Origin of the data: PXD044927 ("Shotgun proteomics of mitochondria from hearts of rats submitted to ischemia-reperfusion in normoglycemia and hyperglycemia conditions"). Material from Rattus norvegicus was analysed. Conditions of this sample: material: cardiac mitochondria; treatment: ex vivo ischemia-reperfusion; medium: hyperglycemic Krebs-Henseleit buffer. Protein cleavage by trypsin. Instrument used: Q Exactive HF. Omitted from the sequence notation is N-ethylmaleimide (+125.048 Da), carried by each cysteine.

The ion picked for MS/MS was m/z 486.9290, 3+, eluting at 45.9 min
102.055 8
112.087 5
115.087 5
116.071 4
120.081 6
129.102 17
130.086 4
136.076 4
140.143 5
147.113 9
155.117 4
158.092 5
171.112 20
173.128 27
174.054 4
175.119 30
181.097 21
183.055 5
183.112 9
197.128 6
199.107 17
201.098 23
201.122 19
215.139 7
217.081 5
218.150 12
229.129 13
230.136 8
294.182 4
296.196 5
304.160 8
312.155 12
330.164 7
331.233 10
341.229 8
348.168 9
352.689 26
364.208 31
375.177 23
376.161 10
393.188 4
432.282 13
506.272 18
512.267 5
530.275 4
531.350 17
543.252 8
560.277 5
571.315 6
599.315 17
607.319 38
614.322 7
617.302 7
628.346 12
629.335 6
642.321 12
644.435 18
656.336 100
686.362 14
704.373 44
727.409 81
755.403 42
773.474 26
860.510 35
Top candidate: IAREEGVPTLW[Dioxidation]R - fairly confident
Elemental formula: C64H103N19O20 | Calculated mass: 1457.7627 Da | Precursor error: +1.7 ppm | Matched intensity: 50% | Protein match: Mitochondrial 2-oxoglutarate/malate carrier protein (Slc25a11, P97700) | Location: 171-182 | Precursor neutral mass: 1457.765 Da | Order not shown by the fragments: I1-R3
Peaks accounted for: 102.055 (immonium E) | 112.087 (immonium R-NH3) | 158.092 (y1-NH3) | 175.119 (y1) | 304.160 (y4²⁺) | 341.229 (b3) | 352.689 (y5²⁺) | 375.177 (y2-H2O) | 376.161 (y2-NH3) | 393.188 (y2) | 506.272 (y3) | 599.315 (b5) | 607.319 (y4) | 628.346 (a6) | 656.336 (b6) | 686.362 (y5-H2O) | 704.373 (y5) | 727.409 (a7) | 755.403 (b7)